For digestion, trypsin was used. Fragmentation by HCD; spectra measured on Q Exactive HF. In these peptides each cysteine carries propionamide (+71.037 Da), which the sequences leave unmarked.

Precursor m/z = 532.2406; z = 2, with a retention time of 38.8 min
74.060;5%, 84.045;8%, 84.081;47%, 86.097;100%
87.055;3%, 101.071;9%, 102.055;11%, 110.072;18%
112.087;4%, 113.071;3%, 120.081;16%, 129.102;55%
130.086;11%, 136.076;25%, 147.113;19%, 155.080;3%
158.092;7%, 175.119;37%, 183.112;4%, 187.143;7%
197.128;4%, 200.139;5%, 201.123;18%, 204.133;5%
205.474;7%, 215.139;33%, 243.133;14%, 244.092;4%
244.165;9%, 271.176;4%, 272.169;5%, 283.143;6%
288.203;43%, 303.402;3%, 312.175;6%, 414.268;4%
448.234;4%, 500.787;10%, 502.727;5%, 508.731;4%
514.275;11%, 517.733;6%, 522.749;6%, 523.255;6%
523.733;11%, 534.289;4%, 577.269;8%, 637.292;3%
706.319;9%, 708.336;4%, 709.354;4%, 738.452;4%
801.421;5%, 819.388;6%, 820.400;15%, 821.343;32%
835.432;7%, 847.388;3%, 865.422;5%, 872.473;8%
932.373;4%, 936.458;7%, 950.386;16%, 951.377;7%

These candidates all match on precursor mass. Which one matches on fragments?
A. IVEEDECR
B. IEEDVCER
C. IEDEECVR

Candidate C: IEDEECVR. Count the b and y ions that match: 2 for A, 5 for B and 7 for C.

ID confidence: near certain, 99%
Fragment annotation:
mz,ion
86.097,L/I immonium
175.119,y1
215.139,a2
821.343,y6
950.386,y7
243.133,b2
102.055,E immonium
706.319,y5
577.269,y4
84.045,E-H2O immonium
158.092,y1-NH3
932.373,y7-H2O
448.234,y3
112.087,R-NH3 immonium